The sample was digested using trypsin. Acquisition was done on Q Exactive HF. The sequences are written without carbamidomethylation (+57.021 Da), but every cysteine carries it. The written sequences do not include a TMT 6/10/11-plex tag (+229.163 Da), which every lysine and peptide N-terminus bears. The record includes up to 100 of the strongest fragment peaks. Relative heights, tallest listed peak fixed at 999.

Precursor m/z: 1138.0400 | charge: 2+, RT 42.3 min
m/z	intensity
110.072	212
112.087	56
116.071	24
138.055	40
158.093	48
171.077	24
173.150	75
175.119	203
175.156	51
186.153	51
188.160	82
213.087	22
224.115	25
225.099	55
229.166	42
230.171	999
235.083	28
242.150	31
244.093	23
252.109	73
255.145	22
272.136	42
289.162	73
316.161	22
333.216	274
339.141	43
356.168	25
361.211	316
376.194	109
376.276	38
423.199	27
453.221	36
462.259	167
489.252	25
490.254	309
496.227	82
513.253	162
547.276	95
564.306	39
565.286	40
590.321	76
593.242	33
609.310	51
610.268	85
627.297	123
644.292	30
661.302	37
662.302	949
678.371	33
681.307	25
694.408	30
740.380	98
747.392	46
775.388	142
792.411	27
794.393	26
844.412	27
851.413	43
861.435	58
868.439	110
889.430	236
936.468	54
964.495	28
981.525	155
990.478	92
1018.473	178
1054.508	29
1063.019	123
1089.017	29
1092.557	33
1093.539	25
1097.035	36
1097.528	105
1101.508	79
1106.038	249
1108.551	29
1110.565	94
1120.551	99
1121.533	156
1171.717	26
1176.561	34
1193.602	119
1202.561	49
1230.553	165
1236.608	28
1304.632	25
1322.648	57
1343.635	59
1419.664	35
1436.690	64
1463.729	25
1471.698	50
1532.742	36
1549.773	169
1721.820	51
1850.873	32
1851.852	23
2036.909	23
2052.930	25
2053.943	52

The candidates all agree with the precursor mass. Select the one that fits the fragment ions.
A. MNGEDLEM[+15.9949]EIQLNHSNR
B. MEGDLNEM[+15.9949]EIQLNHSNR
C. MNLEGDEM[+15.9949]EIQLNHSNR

It is B, MEGDLNEM[+15.9949]EIQLNHSNR. Matched b and y ions per candidate: 12 for A, 16 for B and 12 for C.

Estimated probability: 99%
Ion assignments:
mz,ion
110.072,imm. H
112.087,imm. R-NH3
158.093,y1-NH3
175.119,y1
224.115,internal NH-CO
225.099,internal HS
230.171,intact tag
242.150,internal IQ
244.093,internal NE
252.109,internal NH
272.136,y2-NH3
289.162,y2
333.216,a1
339.141,internal NHS
361.211,b1
376.194,y3
462.259,a2
490.254,b2
496.227,y4-NH3
513.253,y4
547.276,b3
610.268,y5-NH3
627.297,y5
644.292,b4-H2O
662.302,b4
740.380,y6
747.392,a5
775.388,b5
851.413,y7-NH3
861.435,a6
868.439,y7
889.430,b6
964.495,y8-NH3
981.525,y8
990.478,a7
1018.473,b7
1092.557,y9-H2O
1093.539,y9-NH3
1101.508,b8-CH4SO
1106.038,precursor-CH4SO²⁺
1110.565,y9
1193.602,y10-CH4SO
1230.553,b9-CH4SO
1322.648,y11-CH4SO
1343.635,b10-CH4SO
1436.690,y12-CH4SO
1471.698,b11-CH4SO
1549.773,y13-CH4SO
1721.820,y15-CH4SO
1850.873,y16-CH4SO